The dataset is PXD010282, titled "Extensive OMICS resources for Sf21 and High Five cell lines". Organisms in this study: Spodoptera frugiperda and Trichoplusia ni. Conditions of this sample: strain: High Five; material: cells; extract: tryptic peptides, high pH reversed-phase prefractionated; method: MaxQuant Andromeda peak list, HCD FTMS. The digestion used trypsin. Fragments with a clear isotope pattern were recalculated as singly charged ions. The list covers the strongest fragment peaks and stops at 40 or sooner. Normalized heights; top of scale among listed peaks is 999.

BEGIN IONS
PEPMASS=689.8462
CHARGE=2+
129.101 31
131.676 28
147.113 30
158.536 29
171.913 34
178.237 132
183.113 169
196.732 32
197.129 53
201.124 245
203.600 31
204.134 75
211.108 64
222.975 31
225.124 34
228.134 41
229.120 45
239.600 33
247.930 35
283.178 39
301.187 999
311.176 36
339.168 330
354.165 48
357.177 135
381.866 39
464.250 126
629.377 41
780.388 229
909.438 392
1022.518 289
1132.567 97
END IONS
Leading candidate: EVQLESQTYPGK (near certain)
Chemical formula: C60H95N15O22
Monoisotopic mass: 1377.6776 Da
Precursor error: +0.2 ppm
Backbone bonds with an ion: 8 of 11
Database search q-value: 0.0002
Interpreted peaks: y3 at 301.19; y8 at 909.44; b3-H2O at 339.17; y9 at 1022.52; a2 at 201.12; y7 at 780.39; b3 at 357.18; y4 at 464.25; y10-H2O at 1132.57; y2 at 204.13; b2-H2O at 211.11; b2 at 229.12; int VQ at 228.13; y3-H2O at 283.18; y1-H2O at 129.10; y1 at 147.11